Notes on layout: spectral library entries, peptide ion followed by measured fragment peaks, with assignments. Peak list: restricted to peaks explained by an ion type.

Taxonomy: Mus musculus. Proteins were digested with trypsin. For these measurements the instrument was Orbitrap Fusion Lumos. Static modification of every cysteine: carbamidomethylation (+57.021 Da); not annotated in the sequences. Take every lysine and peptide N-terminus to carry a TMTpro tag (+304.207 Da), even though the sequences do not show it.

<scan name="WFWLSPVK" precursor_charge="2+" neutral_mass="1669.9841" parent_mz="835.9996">
<mzs>120.0802 159.0910 305.2134 451.3189 463.2975 491.2923 610.3665 638.3597 647.4399 734.4711 796.4453 824.4398 937.5219 1024.5531</mzs>
<intensities>100 18 44 82 29 42 8 37 50 26 17 28 18 13</intensities>
<ion>"immonium F" "immonium W" "tag ion" "y1" "a1" "b1" "a2" "b2" "y3" "y4" "a3" "b3" "b4" "b5"</ion>
</scan>
Conf.: very high

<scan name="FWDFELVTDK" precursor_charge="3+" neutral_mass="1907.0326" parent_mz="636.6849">
<mzs>120.0805 159.0913 173.1281 185.1644 189.0866 201.1230 213.1594 215.1386 217.0816 235.1072 243.1334 249.1228 263.1020 277.1178 302.1132 305.2140 392.1446 424.2874 451.3193 452.2823 548.3364 566.3463 610.3668 638.3614 649.3831 667.3937 748.4516 753.3882 766.4619 872.4611 879.5457 900.4560 1001.5034 1011.4876 1029.4980 1114.5876 1142.5822</mzs>
<intensities>32 2 2 4 1 4 2 2 1 3 1 1 1 8 1 10 2 4 43 22 1 33 2 12 3 61 3 100 14 7 3 40 14 2 91 3 14</intensities>
<ion>"immonium F" "immonium W" "internal VT-CO" "internal LV-CO" "internal TD-CO" "internal VT" "internal LV" "internal EL-CO" "internal TD" "internal DF-CO" "internal EL" "internal FE-CO" "internal DF" "internal FE" "internal WD" "tag ion" "internal DFE" "a1" "y1" "b1" "y2-H2O" "y2" "a2" "b2" "y3-H2O" "y3" "y4-H2O" "b3" "y4" "a4" "y5" "b4" "a5" "b5-H2O" "b5" "a6" "b6"</ion>
</scan>
Conf.: very high